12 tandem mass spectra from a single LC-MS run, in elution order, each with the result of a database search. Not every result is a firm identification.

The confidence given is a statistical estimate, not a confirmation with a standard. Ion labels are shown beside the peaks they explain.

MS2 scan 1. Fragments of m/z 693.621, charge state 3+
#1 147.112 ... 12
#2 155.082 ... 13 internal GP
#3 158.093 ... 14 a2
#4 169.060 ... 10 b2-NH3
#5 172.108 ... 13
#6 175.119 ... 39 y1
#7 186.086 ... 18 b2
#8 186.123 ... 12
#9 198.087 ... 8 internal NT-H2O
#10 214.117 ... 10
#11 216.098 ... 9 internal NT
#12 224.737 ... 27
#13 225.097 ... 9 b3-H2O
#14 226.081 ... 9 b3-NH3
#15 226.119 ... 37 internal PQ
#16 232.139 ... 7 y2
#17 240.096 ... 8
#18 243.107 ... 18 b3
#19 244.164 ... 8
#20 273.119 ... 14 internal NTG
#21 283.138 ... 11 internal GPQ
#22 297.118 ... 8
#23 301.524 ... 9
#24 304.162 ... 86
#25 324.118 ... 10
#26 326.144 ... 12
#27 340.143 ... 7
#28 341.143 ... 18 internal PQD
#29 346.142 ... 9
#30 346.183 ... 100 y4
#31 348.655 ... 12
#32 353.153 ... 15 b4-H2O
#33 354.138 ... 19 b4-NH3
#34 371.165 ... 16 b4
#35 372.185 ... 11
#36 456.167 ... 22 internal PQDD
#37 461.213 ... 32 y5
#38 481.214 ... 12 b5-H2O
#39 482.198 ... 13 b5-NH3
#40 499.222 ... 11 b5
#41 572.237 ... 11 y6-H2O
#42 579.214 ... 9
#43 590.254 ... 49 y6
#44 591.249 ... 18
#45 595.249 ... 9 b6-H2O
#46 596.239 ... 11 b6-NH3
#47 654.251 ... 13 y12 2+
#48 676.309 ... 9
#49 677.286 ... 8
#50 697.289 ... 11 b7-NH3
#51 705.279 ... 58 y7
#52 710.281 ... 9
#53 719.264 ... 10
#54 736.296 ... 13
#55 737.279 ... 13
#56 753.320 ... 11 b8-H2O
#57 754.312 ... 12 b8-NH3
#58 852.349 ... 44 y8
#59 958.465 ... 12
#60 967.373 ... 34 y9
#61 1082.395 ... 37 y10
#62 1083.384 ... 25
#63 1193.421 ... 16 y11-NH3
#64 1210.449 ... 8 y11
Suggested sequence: QGGQQNTGPQDDFDEDGGGR as its M+1 isotope (firm)
Molecular formula: C81H120N28O37
Calculated mass: 2076.8369 Da
Bond coverage: 15 of 19
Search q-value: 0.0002
From protein: Transcription termination factor Rho (rho, A0ABY6IBZ3)
Species: Streptomyces peucetius
Observed mass: 2077.841 Da (M+1 peak)

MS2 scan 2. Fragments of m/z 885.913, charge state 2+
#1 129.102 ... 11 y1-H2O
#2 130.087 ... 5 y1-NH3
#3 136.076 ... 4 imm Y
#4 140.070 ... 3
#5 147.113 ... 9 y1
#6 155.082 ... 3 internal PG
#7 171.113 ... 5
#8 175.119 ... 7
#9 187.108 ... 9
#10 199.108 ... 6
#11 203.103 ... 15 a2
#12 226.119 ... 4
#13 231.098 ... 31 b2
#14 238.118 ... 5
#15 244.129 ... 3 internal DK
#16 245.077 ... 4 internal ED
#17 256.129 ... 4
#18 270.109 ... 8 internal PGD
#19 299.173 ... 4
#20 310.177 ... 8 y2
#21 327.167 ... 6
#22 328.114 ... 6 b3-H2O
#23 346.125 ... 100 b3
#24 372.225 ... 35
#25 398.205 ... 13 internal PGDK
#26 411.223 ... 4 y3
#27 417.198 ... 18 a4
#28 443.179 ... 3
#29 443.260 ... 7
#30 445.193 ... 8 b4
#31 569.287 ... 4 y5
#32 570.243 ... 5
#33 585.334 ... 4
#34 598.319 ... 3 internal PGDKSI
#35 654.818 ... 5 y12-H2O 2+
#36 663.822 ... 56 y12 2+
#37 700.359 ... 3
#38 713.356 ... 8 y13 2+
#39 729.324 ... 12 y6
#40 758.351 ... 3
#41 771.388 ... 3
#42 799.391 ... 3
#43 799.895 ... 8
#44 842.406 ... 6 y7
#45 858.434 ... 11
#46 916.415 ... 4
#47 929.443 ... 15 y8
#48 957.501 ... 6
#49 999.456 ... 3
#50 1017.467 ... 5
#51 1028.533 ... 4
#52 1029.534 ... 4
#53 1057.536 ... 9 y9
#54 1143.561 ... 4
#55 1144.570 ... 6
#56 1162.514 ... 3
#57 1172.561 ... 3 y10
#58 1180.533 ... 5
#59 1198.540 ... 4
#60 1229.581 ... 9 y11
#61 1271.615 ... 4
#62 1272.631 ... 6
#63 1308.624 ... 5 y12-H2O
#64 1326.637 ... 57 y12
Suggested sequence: TEDVPGDKSIC(+57.02)GTTYK (firm)
Molecular formula: C74H119N19O29S
Calculated mass: 1769.8142 Da
Bond coverage: 13 of 15
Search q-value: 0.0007
Observed mass: 1769.811 Da

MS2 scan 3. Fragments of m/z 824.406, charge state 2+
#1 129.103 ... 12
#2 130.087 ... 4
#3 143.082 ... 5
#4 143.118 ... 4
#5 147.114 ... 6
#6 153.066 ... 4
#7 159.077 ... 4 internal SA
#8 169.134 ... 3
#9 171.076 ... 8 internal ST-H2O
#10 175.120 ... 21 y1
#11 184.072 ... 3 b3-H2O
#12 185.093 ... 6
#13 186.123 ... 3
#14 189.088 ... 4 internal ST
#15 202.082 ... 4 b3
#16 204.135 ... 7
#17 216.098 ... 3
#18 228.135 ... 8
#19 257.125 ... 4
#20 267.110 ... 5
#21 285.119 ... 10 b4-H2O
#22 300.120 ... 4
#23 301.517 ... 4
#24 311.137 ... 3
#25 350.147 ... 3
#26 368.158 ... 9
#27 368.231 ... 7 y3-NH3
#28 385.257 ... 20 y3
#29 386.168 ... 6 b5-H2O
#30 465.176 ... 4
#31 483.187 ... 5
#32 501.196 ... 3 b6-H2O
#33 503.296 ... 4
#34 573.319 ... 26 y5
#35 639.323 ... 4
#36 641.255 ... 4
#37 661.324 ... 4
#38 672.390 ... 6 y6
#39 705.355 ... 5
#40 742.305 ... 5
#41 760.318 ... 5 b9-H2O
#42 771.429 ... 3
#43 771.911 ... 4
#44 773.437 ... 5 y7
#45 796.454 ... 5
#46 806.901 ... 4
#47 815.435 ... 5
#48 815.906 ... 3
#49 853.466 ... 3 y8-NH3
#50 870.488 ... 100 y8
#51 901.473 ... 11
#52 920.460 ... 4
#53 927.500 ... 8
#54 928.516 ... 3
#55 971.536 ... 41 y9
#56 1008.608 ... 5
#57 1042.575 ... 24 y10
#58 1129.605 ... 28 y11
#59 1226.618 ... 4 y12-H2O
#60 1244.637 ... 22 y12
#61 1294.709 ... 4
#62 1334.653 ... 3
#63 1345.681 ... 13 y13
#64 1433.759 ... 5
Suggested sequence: GGSTTDSATPTVGMPIR (firm)
Molecular formula: C67H114N20O26S
Calculated mass: 1646.7934 Da
Bond coverage: 12 of 16
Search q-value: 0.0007
Observed mass: 1646.797 Da

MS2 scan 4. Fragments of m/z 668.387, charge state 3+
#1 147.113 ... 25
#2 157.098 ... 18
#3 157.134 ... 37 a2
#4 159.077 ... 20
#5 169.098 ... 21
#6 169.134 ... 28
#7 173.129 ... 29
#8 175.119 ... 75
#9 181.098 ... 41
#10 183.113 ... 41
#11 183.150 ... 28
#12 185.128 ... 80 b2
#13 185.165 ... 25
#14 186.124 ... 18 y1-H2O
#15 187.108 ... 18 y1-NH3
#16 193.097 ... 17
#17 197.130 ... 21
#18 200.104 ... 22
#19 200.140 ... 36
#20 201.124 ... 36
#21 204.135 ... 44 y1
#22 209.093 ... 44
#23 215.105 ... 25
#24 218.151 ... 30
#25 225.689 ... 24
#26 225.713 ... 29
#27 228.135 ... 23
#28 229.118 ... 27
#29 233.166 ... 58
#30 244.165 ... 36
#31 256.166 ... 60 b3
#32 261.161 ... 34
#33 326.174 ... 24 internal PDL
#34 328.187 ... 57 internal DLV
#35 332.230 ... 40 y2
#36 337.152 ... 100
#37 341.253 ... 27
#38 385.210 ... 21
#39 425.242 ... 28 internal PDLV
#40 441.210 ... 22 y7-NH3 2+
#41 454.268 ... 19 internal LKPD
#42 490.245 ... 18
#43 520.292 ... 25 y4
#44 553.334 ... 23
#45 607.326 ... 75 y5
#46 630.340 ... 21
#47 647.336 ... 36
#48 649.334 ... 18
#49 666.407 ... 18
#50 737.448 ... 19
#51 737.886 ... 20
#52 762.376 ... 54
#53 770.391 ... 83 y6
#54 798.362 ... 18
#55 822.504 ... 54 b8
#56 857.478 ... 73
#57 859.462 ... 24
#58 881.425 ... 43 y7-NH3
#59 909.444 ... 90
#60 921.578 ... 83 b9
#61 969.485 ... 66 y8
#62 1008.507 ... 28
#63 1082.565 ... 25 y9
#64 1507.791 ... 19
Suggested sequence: IAALKPDLVIAQYSGMKK(+57.02) (fair)
Observed mass: 2002.139 Da

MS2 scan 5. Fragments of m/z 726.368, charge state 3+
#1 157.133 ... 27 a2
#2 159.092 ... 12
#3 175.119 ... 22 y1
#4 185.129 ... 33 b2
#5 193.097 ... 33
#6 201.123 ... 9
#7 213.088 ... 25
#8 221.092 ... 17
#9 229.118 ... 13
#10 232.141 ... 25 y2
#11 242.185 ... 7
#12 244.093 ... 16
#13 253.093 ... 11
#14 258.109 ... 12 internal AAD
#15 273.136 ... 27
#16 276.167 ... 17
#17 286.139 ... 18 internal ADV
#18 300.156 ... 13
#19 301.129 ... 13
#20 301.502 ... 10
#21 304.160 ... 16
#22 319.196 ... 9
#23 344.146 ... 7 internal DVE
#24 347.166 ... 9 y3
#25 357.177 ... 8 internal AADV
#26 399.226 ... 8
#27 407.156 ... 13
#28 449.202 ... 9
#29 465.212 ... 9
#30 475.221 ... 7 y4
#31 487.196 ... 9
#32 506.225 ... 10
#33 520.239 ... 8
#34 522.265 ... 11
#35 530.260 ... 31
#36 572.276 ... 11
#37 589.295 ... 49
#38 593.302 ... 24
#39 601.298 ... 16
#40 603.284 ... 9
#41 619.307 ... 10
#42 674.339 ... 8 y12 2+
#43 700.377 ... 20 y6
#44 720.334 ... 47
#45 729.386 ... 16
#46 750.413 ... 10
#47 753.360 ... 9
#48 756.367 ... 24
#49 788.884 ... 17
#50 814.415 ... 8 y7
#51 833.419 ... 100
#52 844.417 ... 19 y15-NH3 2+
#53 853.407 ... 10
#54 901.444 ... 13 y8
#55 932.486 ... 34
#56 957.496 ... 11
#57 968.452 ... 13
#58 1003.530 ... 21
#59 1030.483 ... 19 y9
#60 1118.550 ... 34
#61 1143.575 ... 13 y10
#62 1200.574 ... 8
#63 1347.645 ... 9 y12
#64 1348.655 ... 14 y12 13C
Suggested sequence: LAADVEDLGFIESNPKQDGR as its M+3 isotope (firm)
Molecular formula: C93H148N26O34
Calculated mass: 2173.0651 Da
Bond coverage: 11 of 19
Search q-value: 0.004
From protein: Translation initiation factor IF-3 (infC, A0ABY6I2H1)
Species: Streptomyces peucetius
Observed mass: 2176.082 Da (M+3 peak)

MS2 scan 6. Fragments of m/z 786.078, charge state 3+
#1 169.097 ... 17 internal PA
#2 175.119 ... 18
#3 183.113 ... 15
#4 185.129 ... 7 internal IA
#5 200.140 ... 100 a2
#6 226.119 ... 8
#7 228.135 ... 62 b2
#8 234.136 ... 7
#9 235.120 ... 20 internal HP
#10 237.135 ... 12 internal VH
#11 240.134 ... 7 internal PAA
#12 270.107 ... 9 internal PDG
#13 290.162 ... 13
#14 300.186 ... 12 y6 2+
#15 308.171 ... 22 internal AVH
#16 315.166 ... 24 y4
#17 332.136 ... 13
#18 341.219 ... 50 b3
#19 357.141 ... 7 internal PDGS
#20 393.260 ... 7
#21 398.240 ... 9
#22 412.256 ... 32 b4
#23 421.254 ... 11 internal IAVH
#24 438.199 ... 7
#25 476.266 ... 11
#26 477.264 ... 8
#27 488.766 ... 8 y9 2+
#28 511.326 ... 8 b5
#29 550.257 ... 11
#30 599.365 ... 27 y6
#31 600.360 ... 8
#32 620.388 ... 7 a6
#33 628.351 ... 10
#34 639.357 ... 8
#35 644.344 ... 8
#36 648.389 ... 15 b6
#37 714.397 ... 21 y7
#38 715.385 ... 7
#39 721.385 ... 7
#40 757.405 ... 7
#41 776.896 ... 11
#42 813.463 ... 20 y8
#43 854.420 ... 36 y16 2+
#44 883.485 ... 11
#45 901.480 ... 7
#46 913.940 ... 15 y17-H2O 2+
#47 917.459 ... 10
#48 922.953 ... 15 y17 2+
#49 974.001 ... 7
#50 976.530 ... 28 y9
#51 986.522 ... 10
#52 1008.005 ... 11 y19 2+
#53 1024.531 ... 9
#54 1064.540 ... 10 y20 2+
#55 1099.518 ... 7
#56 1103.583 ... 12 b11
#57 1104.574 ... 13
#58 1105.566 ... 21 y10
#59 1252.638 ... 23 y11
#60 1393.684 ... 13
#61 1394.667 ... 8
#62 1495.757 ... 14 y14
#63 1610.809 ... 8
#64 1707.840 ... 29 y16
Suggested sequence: NLIAVHPDGSVFEYVDRKPAAG as its M+1 isotope (firm)
Molecular formula: C106H163N29O32
Calculated mass: 2354.2019 Da
Bond coverage: 13 of 21
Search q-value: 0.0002
Observed mass: 2355.212 Da (M+1 peak)

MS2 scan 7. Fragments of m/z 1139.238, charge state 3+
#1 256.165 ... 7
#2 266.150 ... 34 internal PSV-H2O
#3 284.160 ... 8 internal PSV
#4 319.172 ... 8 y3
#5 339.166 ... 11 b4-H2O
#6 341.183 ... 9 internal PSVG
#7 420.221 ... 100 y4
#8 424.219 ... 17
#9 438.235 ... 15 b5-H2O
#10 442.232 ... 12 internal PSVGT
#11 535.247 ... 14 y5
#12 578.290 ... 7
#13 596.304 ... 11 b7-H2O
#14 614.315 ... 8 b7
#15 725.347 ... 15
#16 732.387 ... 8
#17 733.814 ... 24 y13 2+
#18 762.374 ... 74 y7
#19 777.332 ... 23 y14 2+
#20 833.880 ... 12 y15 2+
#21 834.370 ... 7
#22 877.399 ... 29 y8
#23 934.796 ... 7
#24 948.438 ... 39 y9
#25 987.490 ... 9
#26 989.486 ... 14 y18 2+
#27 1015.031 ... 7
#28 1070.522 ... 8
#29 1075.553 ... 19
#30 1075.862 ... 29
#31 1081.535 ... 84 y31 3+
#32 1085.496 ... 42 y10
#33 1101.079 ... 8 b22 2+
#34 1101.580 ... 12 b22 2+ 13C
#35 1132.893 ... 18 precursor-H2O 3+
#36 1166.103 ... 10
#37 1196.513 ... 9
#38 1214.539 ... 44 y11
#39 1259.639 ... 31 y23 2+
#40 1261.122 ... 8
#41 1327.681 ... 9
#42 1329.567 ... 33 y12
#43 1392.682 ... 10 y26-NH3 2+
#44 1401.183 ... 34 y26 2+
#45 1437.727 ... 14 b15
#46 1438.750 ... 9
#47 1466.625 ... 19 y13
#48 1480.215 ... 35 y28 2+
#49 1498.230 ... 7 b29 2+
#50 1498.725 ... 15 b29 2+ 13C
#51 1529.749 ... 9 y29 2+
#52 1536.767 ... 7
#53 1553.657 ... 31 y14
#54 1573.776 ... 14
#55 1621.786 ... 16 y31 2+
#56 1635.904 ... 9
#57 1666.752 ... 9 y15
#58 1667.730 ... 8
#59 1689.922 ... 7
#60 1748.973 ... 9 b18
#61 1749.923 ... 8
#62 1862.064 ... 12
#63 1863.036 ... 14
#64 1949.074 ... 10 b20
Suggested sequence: TAPSVGTPADLGRVDVVLLSHDEHADNLDTSGR as its M+1 isotope (firm)
Molecular formula: C143H232N44O53
Calculated mass: 3413.6811 Da
Bond coverage: 18 of 32
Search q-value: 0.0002
Observed mass: 3414.692 Da (M+1 peak)

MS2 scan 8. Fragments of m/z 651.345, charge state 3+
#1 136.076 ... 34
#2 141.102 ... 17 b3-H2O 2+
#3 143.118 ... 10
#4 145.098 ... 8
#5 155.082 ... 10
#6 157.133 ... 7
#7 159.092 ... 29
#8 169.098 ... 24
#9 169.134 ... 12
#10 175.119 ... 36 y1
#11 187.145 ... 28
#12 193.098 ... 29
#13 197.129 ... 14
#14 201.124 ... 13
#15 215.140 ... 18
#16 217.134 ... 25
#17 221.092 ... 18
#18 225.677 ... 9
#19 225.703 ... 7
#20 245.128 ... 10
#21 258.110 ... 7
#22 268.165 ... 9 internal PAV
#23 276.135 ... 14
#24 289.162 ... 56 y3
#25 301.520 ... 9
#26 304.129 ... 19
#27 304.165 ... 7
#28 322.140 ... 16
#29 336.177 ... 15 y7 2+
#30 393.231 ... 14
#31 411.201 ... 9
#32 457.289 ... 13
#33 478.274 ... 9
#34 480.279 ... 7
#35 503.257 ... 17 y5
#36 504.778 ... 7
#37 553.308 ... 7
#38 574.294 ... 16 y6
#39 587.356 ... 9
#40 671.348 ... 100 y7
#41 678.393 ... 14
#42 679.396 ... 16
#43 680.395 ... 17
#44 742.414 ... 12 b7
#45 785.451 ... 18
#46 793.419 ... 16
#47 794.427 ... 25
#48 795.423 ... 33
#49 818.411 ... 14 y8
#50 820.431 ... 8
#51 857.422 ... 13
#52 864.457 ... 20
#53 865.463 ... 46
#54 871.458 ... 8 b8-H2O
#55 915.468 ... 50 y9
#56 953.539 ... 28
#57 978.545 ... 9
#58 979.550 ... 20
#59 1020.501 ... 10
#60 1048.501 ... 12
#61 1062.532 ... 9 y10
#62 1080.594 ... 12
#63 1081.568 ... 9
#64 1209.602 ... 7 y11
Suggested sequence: KLGEDAKFFPFPAVDGGR as its M+1 isotope (firm)
Molecular formula: C91H135N23O25
Calculated mass: 1949.9999 Da
Bond coverage: 9 of 17
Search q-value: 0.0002
Observed mass: 1951.013 Da (M+1 peak)

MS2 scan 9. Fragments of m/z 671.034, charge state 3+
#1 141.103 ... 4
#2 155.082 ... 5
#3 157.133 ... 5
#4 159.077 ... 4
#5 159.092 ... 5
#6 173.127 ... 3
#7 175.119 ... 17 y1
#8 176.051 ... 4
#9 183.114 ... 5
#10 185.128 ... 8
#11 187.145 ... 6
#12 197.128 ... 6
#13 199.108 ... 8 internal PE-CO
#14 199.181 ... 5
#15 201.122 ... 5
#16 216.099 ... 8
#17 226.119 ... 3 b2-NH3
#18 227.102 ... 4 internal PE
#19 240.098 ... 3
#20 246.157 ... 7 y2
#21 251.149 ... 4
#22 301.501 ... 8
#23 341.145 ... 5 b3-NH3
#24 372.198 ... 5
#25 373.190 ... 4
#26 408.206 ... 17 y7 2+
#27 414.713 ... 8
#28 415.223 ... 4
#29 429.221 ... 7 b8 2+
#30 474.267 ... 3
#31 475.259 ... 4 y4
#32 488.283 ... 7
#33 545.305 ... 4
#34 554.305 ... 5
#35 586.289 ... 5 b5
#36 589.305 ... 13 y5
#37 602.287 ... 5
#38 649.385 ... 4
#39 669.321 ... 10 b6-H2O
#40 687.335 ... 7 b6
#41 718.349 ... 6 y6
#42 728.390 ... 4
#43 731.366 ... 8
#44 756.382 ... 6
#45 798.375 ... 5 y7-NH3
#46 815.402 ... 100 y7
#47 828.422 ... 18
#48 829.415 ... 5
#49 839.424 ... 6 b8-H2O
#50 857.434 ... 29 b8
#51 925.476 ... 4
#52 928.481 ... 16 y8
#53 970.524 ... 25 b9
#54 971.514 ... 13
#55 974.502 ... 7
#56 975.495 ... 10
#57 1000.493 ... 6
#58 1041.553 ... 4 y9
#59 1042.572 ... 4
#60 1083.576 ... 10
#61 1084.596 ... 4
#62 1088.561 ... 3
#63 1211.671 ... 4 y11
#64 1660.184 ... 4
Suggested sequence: (+57.02)-KGDDITIGLLLPENQTAR (fair)
Observed mass: 2010.080 Da

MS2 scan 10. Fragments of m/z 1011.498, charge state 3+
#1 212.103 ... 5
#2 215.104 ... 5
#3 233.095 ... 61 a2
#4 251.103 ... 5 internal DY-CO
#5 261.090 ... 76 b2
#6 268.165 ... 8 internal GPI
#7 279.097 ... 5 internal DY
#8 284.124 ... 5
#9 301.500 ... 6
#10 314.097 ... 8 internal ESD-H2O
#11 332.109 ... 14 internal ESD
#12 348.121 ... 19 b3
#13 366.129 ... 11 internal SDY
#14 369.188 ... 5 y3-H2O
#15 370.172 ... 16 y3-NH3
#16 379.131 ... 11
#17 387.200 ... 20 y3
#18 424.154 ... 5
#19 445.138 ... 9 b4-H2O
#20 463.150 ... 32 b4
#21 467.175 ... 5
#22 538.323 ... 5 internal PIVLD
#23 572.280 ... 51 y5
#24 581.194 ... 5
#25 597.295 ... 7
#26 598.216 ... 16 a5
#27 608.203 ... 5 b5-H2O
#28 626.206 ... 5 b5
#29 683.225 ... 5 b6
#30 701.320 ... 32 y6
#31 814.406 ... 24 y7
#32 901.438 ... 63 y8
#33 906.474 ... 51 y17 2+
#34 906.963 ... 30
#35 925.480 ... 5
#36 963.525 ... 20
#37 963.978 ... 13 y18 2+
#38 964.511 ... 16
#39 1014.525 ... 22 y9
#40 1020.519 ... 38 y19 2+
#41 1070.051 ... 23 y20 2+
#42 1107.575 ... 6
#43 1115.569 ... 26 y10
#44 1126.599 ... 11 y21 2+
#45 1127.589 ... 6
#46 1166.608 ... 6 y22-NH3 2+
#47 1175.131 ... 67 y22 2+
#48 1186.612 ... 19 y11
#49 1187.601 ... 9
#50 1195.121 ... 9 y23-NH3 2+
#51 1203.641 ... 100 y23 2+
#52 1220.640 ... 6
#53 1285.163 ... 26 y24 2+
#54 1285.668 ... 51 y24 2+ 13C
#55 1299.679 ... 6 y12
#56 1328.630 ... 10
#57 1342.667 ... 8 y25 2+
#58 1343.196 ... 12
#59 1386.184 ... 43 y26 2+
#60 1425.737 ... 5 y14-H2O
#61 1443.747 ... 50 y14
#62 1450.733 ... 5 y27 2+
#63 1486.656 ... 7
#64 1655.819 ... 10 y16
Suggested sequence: MESDYGPIVLDRPDGSLATLSIEGQPDR as its M+1 isotope (firm)
Molecular formula: C129H207N35O47S
Calculated mass: 3030.4604 Da
Bond coverage: 22 of 27
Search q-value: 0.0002
Observed mass: 3031.472 Da (M+1 peak)

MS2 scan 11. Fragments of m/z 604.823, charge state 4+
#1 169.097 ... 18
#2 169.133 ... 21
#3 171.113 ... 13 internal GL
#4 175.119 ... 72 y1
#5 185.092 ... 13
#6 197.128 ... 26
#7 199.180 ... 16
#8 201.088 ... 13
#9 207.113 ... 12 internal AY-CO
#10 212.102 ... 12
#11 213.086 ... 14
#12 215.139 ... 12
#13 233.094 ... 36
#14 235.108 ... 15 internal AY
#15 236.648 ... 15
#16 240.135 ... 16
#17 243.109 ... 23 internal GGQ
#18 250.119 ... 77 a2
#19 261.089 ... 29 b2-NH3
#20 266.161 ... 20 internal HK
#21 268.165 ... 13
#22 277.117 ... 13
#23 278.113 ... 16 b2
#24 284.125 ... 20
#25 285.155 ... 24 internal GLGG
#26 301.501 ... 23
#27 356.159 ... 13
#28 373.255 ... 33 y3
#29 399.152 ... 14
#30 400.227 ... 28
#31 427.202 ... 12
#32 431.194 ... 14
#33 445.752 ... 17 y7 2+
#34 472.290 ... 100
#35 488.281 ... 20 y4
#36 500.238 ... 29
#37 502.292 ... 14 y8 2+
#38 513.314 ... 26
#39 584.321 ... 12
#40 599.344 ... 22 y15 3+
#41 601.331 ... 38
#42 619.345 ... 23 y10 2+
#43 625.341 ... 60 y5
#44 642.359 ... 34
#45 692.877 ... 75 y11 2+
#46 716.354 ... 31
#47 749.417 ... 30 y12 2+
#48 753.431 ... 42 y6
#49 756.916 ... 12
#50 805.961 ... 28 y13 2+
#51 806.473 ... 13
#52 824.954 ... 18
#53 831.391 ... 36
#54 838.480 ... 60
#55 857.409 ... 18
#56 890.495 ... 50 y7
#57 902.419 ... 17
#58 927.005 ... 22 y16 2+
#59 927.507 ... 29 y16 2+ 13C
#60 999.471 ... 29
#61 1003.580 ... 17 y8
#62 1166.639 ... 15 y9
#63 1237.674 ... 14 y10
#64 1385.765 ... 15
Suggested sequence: NYDGLGGQLLFAYLHKHDVVR as its M+1 isotope (firm)
Molecular formula: C111H167N31O30
Calculated mass: 2414.2495 Da
Bond coverage: 15 of 20
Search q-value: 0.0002
From protein: DUF6421 family protein (OGH68_04270, A0ABY6I411)
Species: Streptomyces peucetius
Observed mass: 2415.263 Da (M+1 peak)

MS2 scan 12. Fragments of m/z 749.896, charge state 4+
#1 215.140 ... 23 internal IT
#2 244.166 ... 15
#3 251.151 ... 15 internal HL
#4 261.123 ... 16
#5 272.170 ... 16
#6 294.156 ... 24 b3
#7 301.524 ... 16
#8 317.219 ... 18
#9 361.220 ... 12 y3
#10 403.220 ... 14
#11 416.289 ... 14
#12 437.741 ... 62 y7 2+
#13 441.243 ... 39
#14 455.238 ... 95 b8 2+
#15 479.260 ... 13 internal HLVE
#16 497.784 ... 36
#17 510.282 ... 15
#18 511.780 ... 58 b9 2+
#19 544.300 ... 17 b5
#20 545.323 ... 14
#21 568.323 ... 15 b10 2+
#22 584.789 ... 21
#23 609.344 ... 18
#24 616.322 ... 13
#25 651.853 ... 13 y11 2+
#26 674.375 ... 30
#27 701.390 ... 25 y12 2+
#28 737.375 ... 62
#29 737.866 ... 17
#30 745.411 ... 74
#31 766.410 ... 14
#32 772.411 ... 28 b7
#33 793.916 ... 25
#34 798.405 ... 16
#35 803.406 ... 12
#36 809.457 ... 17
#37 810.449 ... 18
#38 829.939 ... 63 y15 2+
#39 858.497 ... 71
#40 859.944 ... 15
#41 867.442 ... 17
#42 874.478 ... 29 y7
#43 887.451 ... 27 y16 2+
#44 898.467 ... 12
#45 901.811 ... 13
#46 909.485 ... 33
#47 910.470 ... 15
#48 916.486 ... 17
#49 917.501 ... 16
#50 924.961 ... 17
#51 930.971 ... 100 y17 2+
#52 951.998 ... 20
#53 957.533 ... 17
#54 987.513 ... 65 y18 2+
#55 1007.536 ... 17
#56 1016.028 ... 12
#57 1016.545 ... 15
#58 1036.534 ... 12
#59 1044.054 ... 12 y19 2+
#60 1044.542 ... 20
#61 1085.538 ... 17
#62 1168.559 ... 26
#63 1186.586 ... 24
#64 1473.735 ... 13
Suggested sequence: VGHHLVEHLISDGAEVVITDVREESVR as its M+1 isotope (good)
Molecular formula: C129H211N39O43
Calculated mass: 2994.5523 Da
Bond coverage: 12 of 26
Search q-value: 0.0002
Observed mass: 2995.555 Da (M+1 peak)

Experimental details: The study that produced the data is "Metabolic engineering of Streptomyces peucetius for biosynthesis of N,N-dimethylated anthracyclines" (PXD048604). Organism: Streptomyces peucetius subsp. caesius. The protein sample was treated with trypsin for digestion. These are HCD spectra acquired on Q Exactive HF.